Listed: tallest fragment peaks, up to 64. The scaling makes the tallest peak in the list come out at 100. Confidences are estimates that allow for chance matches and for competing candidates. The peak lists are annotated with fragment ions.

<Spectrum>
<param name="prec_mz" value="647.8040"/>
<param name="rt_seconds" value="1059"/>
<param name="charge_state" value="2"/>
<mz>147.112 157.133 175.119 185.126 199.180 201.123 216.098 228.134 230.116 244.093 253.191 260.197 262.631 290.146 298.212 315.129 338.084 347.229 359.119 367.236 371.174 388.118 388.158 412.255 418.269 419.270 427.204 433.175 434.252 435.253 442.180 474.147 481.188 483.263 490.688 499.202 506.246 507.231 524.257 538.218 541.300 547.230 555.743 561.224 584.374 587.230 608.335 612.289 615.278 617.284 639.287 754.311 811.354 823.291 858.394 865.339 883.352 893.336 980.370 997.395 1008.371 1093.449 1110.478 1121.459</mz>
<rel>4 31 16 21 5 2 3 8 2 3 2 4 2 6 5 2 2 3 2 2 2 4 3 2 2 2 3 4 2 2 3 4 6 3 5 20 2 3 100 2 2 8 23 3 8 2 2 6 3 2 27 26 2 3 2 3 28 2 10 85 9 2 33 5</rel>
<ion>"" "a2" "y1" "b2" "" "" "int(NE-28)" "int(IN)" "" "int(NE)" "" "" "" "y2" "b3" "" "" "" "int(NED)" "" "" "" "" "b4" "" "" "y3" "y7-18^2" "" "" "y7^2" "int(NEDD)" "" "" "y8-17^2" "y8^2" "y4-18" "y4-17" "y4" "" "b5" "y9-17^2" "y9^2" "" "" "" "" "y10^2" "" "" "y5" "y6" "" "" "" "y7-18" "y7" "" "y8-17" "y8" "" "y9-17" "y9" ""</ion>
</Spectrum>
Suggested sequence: ALINEDDPHDR
Estimated confidence: confident, 99%
Not ruled out: nothing close
Monoisotopic mass: 1293.5949 Da | Precursor error: -1.2 ppm | Backbone bonds with an ion: 10 of 10 | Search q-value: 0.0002 | Order not fixed by the main ion series: none

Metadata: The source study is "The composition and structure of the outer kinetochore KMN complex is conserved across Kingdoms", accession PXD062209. Taxonomy: Arabidopsis thaliana. Sample details: material: cell suspension culture; extract: GSrhino affinity purification, on-bead digest. Protease used: trypsin. Instrument: Q Exactive.